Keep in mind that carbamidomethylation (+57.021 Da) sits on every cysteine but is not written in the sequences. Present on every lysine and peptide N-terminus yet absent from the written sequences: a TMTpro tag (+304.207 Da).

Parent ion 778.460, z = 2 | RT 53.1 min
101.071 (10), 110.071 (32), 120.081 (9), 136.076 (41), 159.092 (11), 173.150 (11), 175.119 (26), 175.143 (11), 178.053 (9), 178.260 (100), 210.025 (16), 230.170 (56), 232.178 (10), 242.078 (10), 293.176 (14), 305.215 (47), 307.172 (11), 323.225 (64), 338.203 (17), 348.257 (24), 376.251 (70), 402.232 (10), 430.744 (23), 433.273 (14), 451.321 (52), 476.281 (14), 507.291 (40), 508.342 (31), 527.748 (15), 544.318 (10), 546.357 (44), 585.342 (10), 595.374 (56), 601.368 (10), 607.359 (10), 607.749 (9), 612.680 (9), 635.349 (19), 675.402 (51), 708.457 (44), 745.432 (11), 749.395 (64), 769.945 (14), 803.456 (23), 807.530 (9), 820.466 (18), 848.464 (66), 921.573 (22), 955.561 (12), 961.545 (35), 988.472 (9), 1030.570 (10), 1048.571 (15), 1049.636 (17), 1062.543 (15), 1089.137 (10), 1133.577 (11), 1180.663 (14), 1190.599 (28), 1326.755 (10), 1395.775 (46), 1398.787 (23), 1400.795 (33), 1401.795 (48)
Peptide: AMQNVLSGK
How sure: confident, 99%
Molecular formula: C55[13C]14H120N14[15N]4O19S; Share of listed intensity explained: 42%; Cleavages seen: 8 of 8; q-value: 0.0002; From protein: NADH dehydrogenase [ubiquinone] 1 alpha subcomplex subunit 2 (Ndufa2, Q9CQ75); Residues the ladder does not order: none
Assignments: b1+ 376.25 | b5+ 848.46 | b4+ 749.40 | y3+ 595.37 | y1+ 451.32 | cleaved tag 305.22 | y4+ 708.46 | b2+ 507.29 | b6+ 961.55 | y2+ 508.34 | a1+ 348.26 | y6+ 921.57 | b3+ 635.35 | a5+ 820.47 | y7+ 1049.64 | b7+ 1048.57 | parent-NH3++ 769.95 | y8+ 1180.66 | a3+ 607.36 | b7-H2O+ 1030.57 | immonium Q 101.07 | y5+ 807.53

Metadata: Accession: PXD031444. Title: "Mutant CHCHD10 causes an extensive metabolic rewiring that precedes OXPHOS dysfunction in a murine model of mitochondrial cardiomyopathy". organism=Mus musculus. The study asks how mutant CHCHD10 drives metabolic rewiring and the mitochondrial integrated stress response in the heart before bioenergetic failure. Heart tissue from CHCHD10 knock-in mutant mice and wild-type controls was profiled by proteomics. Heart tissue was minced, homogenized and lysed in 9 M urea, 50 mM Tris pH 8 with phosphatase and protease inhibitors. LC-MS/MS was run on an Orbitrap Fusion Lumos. Sample conditions: material: heart. The protein sample was treated with trypsin for digestion. For these measurements the instrument was Orbitrap Fusion Lumos and fragmentation was done by HCD.